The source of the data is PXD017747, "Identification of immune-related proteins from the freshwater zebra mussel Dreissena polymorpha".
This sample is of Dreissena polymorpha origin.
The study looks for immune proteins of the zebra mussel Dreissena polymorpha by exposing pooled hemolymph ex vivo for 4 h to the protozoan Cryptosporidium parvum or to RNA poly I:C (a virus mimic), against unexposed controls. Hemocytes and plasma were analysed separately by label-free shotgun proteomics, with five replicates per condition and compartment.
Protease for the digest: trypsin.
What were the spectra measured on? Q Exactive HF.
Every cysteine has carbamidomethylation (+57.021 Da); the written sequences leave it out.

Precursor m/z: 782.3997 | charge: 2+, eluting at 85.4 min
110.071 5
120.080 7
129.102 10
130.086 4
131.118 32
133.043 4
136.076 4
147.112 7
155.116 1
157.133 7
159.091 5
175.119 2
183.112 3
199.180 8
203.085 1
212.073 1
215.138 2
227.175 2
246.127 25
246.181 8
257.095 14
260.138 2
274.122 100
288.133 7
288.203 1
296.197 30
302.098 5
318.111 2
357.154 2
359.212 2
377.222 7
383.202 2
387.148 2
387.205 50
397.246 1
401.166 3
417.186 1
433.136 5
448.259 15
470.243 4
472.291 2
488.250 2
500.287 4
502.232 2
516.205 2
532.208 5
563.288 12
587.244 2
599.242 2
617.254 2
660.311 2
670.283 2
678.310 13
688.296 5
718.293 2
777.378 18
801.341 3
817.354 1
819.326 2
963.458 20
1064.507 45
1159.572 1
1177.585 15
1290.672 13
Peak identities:
mz,ion
147.112,y1 +K
246.181,y2 +V
377.222,y3 +M
448.259,y4 +A
563.288,y5 +D
678.310,y6 +D
777.378,y7 +V
963.458,y8 +W
1064.507,y9 +T
1177.585,y10 +I
1290.672,y11 +L
274.122,b2 +LC
387.205,b3 +L
500.287,b4 +I
129.102,y1-H2O
130.086,y1-NH3
1159.572,y10-H2O
246.127,a2
359.212,a3
472.291,a4
199.180,internal LI-CO
203.085,internal AM
215.138,internal IT
227.175,internal LI
260.138,internal TW-CO
288.133,internal TW
302.098,internal DDA
318.111,internal DAM
401.166,internal VDDA
433.136,internal DDAM
488.250,internal CLIT
502.232,internal TWVD
516.205,internal WVDD
133.043,imm(C(cam))
159.091,imm(W)
Assignment: LCLITWVDDAMVK (confidence 0.99)
Modifications: only the fixed ones
Precursor mass error: +0.8 ppm
Share of listed intensity explained: 74%
Cleavages seen: 11 of 12
Source protein: ADF-H domain-containing protein (DPMN_051335, A0A9D4CIT1)
Precursor neutral mass: 1562.785 Da
Stretches of unproven order: L1-C2